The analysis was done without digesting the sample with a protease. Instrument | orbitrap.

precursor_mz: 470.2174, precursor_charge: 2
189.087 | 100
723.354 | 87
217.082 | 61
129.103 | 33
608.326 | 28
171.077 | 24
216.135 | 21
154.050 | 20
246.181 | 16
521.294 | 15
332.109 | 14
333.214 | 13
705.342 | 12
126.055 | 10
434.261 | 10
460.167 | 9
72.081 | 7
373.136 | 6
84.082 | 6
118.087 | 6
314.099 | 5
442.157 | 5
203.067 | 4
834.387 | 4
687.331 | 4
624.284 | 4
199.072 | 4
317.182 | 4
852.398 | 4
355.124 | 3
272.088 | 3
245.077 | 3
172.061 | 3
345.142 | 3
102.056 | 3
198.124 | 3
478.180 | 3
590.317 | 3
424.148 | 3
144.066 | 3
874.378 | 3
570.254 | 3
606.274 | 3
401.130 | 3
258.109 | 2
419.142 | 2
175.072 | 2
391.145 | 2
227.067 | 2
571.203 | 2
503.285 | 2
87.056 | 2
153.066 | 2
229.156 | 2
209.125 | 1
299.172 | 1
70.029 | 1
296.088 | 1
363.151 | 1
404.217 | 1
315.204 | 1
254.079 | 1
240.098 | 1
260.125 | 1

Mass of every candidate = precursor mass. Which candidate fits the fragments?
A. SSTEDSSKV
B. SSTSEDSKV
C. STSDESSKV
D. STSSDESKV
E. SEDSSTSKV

Answer: E

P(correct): 99%
Assigned peaks:
m/z 189.087: a2
m/z 723.354: y7
m/z 217.082: b2
m/z 608.326: y6
m/z 216.135: internal SK
m/z 246.181: y2
m/z 521.294: y5
m/z 332.109: b3
m/z 333.214: y3
m/z 705.342: y7-H2O
m/z 434.261: y4
m/z 72.081: immonium V
m/z 84.082: immonium K-NH3
m/z 118.087: y1
m/z 314.099: b3-H2O
m/z 203.067: internal DS
m/z 834.387: y8-H2O
m/z 199.072: b2-H2O
m/z 317.182: internal TSK
m/z 852.398: y8
m/z 245.077: internal ED
m/z 102.056: immonium E
m/z 198.124: internal SK-H2O
m/z 590.317: y6-H2O
m/z 401.130: b4-H2O
m/z 419.142: b4
m/z 175.072: internal SS
m/z 391.145: a4
m/z 227.067: internal ED-H2O
m/z 503.285: y5-H2O
m/z 229.156: y2-NH3
m/z 299.172: internal TSK-H2O
m/z 363.151: internal SSTS
m/z 404.217: internal STSK
m/z 315.204: y3-H2O